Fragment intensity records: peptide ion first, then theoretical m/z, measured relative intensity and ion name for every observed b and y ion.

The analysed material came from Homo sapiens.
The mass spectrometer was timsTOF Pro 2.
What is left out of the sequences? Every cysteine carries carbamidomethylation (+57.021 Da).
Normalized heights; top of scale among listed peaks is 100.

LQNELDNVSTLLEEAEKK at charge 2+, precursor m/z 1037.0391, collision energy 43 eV
mz 242.150 intensity 54 b2
mz 598.320 intensity 85 b5
mz 604.330 intensity 66 y5
mz 713.346 intensity 44 b6
mz 733.373 intensity 35 y6
mz 827.389 intensity 100 b7
mz 846.457 intensity 42 y7
mz 926.458 intensity 71 b8
mz 959.541 intensity 28 y8
mz 1013.490 intensity 53 b9
mz 1060.589 intensity 22 y9
mz 1114.537 intensity 56 b10
mz 1147.620 intensity 36 y10
mz 1246.689 intensity 21 y11
mz 1360.732 intensity 24 y12

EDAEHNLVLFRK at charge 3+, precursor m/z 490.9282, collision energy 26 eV
mz 245.077 intensity 29 b2
mz 282.187 intensity 30 y4++
mz 445.285 intensity 30 y7++
mz 450.282 intensity 44 y3
mz 513.814 intensity 22 y8++
mz 563.366 intensity 100 y4
mz 578.335 intensity 20 y9++
mz 613.854 intensity 17 y10++
mz 662.435 intensity 15 y5
mz 671.367 intensity 44 y11++
mz 696.258 intensity 11 b6
mz 775.519 intensity 8 y6
mz 809.342 intensity 17 b7
mz 889.562 intensity 8 y7
mz 1026.621 intensity 6 y8

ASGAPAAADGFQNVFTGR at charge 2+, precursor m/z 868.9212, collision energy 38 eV
mz 216.098 intensity 49 b3
mz 232.140 intensity 67 y2
mz 287.135 intensity 39 b4
mz 333.188 intensity 74 y3
mz 384.188 intensity 53 b5
mz 455.225 intensity 100 b6
mz 480.257 intensity 97 y4
mz 526.262 intensity 74 b7
mz 579.325 intensity 83 y5
mz 597.299 intensity 56 b8
mz 693.368 intensity 93 y6
mz 712.326 intensity 42 b9
mz 769.348 intensity 52 b10
mz 821.426 intensity 79 y7
mz 916.416 intensity 92 b11
mz 968.495 intensity 23 y8
mz 1025.516 intensity 58 y9
mz 1044.474 intensity 28 b12
mz 1140.543 intensity 26 y10
mz 1158.517 intensity 53 b13
mz 1211.580 intensity 27 y11
mz 1257.586 intensity 87 b14
mz 1282.617 intensity 34 y12
mz 1353.655 intensity 12 y13
mz 1450.707 intensity 50 y14

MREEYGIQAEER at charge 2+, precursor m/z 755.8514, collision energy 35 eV
mz 304.162 intensity 83 y2
mz 504.241 intensity 26 y4
mz 709.297 intensity 81 b5
mz 766.319 intensity 58 b6
mz 802.405 intensity 61 y7
mz 879.403 intensity 16 b7
mz 965.469 intensity 58 y8
mz 1007.461 intensity 100 b8
mz 1078.499 intensity 62 b9
mz 1094.511 intensity 64 y9
mz 1223.554 intensity 29 y10
mz 1336.584 intensity 78 b11

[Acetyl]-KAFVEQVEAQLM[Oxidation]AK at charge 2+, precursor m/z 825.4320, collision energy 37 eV
mz 365.185 intensity 58 y3
mz 478.269 intensity 100 y4
mz 606.328 intensity 55 y5
mz 806.408 intensity 12 y7
mz 844.456 intensity 44 b7
mz 905.476 intensity 76 y8
mz 1044.536 intensity 58 b9
mz 1172.595 intensity 12 b10
mz 1285.679 intensity 93 b11

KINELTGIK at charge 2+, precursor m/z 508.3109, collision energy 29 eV
mz 242.186 intensity 4 b2
mz 317.218 intensity 3 y3
mz 418.266 intensity 10 y4
mz 485.272 intensity 6 b4
mz 531.350 intensity 9 y5
mz 598.356 intensity 6 b5
mz 660.393 intensity 11 y6
mz 699.404 intensity 8 b6
mz 756.425 intensity 12 b7
mz 774.436 intensity 100 y7
mz 869.509 intensity 21 b8
mz 887.520 intensity 50 y8

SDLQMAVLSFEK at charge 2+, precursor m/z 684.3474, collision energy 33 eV
mz 203.066 intensity 20 b2
mz 276.155 intensity 33 y2
mz 316.150 intensity 47 b3
mz 423.224 intensity 33 y3
mz 444.209 intensity 72 b4
mz 510.256 intensity 89 y4
mz 575.249 intensity 35 b5
mz 623.340 intensity 44 y5
mz 646.286 intensity 31 b6
mz 722.408 intensity 37 y6
mz 745.355 intensity 19 b7
mz 793.445 intensity 100 y7
mz 858.439 intensity 10 b8
mz 924.486 intensity 80 y8
mz 945.471 intensity 16 b9
mz 1052.544 intensity 60 y9
mz 1092.539 intensity 14 b10
mz 1165.629 intensity 16 y10
mz 1221.582 intensity 7 b11